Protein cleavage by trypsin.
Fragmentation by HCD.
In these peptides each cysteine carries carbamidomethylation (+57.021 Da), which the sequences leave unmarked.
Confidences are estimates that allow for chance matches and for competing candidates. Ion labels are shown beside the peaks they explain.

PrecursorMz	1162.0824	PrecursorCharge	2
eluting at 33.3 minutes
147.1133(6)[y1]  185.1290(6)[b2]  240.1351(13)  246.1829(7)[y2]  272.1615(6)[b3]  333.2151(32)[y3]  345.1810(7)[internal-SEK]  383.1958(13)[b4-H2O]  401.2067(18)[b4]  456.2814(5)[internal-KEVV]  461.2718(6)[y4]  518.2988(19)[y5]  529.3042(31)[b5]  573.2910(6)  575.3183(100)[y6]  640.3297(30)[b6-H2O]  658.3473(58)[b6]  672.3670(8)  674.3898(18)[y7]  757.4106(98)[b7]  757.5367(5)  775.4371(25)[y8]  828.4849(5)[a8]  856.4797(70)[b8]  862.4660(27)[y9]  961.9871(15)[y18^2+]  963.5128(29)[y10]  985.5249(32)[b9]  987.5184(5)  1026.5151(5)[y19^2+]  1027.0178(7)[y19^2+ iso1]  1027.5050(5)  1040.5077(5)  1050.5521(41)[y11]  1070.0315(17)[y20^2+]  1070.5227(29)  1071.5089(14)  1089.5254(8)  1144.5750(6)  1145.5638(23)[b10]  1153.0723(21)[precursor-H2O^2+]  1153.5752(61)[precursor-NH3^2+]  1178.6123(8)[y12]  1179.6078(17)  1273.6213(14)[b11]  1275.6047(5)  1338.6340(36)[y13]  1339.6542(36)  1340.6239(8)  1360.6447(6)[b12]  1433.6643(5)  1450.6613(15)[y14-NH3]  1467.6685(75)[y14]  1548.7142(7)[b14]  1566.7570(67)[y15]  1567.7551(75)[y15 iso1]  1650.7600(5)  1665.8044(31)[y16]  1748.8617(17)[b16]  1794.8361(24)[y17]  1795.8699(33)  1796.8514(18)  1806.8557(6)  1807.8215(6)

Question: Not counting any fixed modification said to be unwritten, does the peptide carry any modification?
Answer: No reportable modification.

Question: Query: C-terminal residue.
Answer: That is lysine (K).

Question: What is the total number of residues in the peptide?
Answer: Length: 22 residues.

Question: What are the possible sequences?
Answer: LASEKEVVECQSTSTVGGQSVK (secure)

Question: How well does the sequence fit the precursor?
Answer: Referenced to the computed m/z of 1162.0759, the error is +5.6 ppm.

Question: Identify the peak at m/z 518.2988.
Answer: At m/z 518.2988: y5, corresponding to the last 5 residues (GQSVK), charge 1+.